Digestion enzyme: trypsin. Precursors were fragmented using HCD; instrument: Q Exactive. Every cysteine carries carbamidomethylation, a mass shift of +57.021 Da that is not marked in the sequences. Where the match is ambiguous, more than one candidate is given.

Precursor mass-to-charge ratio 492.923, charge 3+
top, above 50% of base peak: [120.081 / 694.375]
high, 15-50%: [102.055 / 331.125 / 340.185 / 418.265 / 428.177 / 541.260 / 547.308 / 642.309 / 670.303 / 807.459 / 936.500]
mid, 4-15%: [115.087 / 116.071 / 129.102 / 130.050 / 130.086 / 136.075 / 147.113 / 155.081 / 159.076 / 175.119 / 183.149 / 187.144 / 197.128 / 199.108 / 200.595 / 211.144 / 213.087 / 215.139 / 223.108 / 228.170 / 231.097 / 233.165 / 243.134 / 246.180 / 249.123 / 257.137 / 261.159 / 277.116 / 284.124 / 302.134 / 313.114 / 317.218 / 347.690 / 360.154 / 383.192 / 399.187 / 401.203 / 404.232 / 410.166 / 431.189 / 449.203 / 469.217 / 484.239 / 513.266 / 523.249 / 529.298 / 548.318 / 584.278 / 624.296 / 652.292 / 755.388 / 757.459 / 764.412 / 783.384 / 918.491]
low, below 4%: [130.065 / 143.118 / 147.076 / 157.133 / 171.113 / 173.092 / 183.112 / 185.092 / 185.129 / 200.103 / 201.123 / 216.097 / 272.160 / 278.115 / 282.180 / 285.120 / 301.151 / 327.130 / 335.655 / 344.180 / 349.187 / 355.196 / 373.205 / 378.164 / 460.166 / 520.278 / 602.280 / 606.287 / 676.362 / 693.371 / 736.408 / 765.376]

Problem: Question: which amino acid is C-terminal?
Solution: Lysine, K.

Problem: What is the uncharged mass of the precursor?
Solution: From (m/z − 1.00728) × 3 we get 1475.747 Da.

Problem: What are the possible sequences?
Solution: TGGDPLELFETAVK [0.99]

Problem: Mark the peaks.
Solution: imm. F at 120.081, y(6) at 694.375, b(5) at 428.177, b(7) at 670.303, y(5) at 547.308, y(7) at 807.459, b(6) at 541.260, imm. E at 102.055, b(4) at 331.125, y(8) at 936.500, y(4) at 418.265, a(7) at 642.309, int. PLE at 340.185, int. PL-CO at 183.149, y(1) at 147.113, int. PL at 211.144, int. DP at 213.087, b(7)-H2O at 652.292, y(2) at 246.180, int. LF-CO at 233.165, int. GDPL at 383.192, b(5)-H2O at 410.166, y(3) at 317.218, int. ETA-H2O at 284.124, b(8) at 783.384, int. FE at 277.116, int. LE-CO at 215.139, y(5)-H2O at 529.298, y(1)-H2O at 129.102, b(6)-H2O at 523.249, y(6)++ at 347.690, int. ET at 231.097, a(8) at 755.388, y(8)-H2O at 918.491, b(2) at 159.076, int. FETA at 449.203, b(4)-H2O at 313.114, y(1)-NH3 at 130.086, int. LF at 261.159, y(7)++ at 404.232, int. ETA at 302.134, int. LE at 243.134, int. TA-H2O at 155.081, a(6) at 513.266, int. FE-CO at 249.123, int. ETAV at 401.203, int. FET-H2O at 360.154, y(2)-H2O at 228.170, int. AV-CO at 143.118, int. TA at 173.092, y(6)-H2O at 676.362, int. FET at 378.164, y(4)-NH3++ at 201.123, int. DP-CO at 185.092, int. GGDP at 327.130, b(8)-H2O at 765.376, int. AV at 171.113, b(3) at 216.097, int. TAV at 272.160

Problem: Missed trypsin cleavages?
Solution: There are none.

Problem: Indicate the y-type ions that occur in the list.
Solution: y1, y2, y3, y4, y5, y6, y7 and y8.

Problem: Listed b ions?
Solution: b2, b3, b4, b5, b6, b7 and b8.

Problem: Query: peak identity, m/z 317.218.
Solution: That's y(3) at m/z 317.218, in other words the last 3 residues (AVK), charge 1+.